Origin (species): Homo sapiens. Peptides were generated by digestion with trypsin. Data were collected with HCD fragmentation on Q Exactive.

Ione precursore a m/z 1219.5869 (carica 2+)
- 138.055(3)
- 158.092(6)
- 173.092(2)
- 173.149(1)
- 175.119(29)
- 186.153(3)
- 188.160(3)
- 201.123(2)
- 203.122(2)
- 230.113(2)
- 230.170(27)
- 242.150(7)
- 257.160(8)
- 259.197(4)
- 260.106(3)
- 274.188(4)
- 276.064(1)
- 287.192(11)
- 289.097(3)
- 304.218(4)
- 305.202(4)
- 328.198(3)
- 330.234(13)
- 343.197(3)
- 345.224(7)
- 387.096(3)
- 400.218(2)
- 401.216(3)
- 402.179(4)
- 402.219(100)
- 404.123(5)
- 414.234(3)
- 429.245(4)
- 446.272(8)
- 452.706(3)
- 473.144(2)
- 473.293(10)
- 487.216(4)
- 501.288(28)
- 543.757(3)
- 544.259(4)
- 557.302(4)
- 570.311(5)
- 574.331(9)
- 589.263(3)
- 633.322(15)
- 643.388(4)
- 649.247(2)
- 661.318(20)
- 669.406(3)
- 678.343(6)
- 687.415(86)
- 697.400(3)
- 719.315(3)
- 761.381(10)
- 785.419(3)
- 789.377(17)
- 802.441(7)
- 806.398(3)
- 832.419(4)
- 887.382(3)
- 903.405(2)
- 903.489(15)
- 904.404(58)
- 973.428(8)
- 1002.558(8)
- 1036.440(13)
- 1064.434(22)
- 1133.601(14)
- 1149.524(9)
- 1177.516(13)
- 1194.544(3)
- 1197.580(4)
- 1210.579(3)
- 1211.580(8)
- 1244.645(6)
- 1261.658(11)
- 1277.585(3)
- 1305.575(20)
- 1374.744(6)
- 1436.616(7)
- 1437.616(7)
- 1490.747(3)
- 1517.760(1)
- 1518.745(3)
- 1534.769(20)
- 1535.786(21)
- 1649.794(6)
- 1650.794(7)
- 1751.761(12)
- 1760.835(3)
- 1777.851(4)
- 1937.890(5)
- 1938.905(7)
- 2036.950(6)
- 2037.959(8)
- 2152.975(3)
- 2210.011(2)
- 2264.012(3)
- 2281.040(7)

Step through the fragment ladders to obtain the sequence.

The precursor sits at m/z 1219.5869 with charge 2+, so the neutral mass is 2437.159 Da.

The y-ion series, read from the C-terminus, with a start of 19.018 (water plus a proton):
y1 175.119: +156.101 = R
y2 274.188: +99.069 = V
y3 345.224: +71.036 = A
y4 446.272: +101.048 = T
y5 574.331: +128.059 = Q
y6 687.415: +113.084 = L/I
y7 802.441: +115.026 = D
y8 903.489: +101.048 = T
y9 1002.558: +99.069 = V
y10 1133.601: +131.043 = M
y11 1261.658: +128.057 = Q
y12 1374.744: +113.086 = L/I
y13 1534.769: +160.025 = C(+57.02)
y14 1649.794: +115.025 = D
y15 1777.851: +128.057 = Q
y16 1937.890: +160.039 = C(+57.02)
y17 2036.950: +99.060 = V
Last y -> MH+ (whole peptide): 401.22 = a gap consistent with D + G, after taking off the terminal +229.16

b series, N-terminal end first, starting from the mass of a proton (1.007):
b1 287.192: +286.185 = G with the terminal +229.16
b2 402.219: +115.027 = D
b3 501.288: +99.069 = V
b4 661.318: +160.030 = C(+57.02)
b5 789.377: +128.059 = Q
b6 904.404: +115.027 = D
b7 1064.434: +160.030 = C(+57.02)
b8 1177.516: +113.082 = L/I
b9 1305.575: +128.059 = Q
b10 1436.616: +131.041 = M
b? 1751.761: +315.145 = a gap of unknown composition

[TMT6plex]-GDVC[Carbamidomethyl]QDC[Carbamidomethyl]IQMVTDIQTAVR, calculated mass 2437.160 Da, is the peptide that was matched. Caveat: nothing in these steps tells L from I.

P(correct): 0.99
Marked peaks:
158.092: y1-17
173.092: int. TA
175.119: y1
201.123: int. VT
230.113: int. QT
230.170: tag ion
242.150: int. IQ
257.160: y2-17
259.197: a1
260.106: int. VC[Carbamidomethyl]
274.188: y2
276.064: int. DC[Carbamidomethyl]
287.192: b1
289.097: int. C[Carbamidomethyl]Q
328.198: y3-17
343.197: int. IQT
345.224: y3
400.218: int. QTAV
402.179: int. C[Carbamidomethyl]IQ
402.219: b2
404.123: int. C[Carbamidomethyl]QD
414.234: int. IQTA
429.245: y4-17
446.272: y4
473.293: a3
501.288: b3
557.302: y5-17
574.331: y5
633.322: a4
661.318: b4
669.406: y6-18
687.415: y6
761.381: a5
785.419: y7-17
789.377: b5
802.441: y7
887.382: b6-17
903.489: y8
904.404: b6
1002.558: y9
1036.440: a7
1064.434: b7
1133.601: y10
1149.524: a8
1177.516: b8
1210.579: prec-18^2
1261.658: y11
1277.585: a9
1305.575: b9
1374.744: y12
1436.616: b10
1437.616: b10 isotope
1534.769: y13
1649.794: y14
1650.794: y14 isotope
1751.761: b13
1760.835: y15-17
1777.851: y15
1937.890: y16
1938.905: y16 isotope
2036.950: y17
2037.959: y17 isotope